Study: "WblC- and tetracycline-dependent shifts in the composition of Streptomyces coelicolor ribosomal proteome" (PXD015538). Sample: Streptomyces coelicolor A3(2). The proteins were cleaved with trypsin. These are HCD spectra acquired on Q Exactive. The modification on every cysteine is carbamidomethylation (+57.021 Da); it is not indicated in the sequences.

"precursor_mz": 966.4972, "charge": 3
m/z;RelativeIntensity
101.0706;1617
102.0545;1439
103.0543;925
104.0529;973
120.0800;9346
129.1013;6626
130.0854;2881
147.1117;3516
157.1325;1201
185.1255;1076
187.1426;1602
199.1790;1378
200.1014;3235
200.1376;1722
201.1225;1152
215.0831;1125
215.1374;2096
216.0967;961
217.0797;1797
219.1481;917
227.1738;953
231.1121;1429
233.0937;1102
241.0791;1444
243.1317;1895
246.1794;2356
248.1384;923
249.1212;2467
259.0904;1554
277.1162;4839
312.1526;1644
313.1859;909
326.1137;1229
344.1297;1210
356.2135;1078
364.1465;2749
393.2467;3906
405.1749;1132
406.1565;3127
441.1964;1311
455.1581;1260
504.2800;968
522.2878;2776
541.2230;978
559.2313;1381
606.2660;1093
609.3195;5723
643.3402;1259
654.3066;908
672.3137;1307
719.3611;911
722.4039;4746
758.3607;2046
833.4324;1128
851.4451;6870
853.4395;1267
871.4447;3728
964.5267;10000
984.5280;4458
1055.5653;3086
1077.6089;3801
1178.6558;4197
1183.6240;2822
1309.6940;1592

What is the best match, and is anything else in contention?
AKLSQDDLLAQFEEMTLIELSEFVK
ID confidence: almost certain
Alternative assignments: none

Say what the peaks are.
964.53,y8
120.08,Imm-F
851.45,y7
129.10,y1-H2O
609.32,y5
277.12,int. FE
722.40,y6
984.53,b9
1178.66,y10
393.25,y3
1077.61,y9
871.44,b8
147.11,y1
200.10,int. AQ
406.16,int. FEE
1055.57,b10
130.09,y1-NH3
1183.62,b11
522.29,y4
364.15,int. SEF
249.12,int. FE-CO
246.18,y2
215.14,int. TL
758.36,b7
243.13,int. IE
217.08,int. SE
200.14,b2
101.07,Imm-Q
187.14,int. TL-CO
1309.69,y11
259.09,int. EE
241.08,int. EE-H2O
102.05,Imm-E
199.18,int. LL-CO
853.44,b8-H2O
643.34,b6
157.13,int. LA-CO
201.12,int. LS
405.17,int. QFE
833.43,y7-H2O
215.08,int. MT-H2O
233.09,int. MT
356.21,int. LIE
185.13,int. LA
104.05,Imm-M
504.28,y4-H2O
216.10,int. SQ
227.17,int. LL
313.19,int. LAQ

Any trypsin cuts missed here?
Number missed: 1, directly after K2.

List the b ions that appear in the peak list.
b2, b6, b7, b8, b9, b10 and b11.

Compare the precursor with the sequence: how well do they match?
The m/z should be 966.4999 in theory, so the error is -2.8 ppm.

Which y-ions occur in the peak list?
y1, y2, y3, y4, y5, y6, y7, y8, y9, y10 and y11.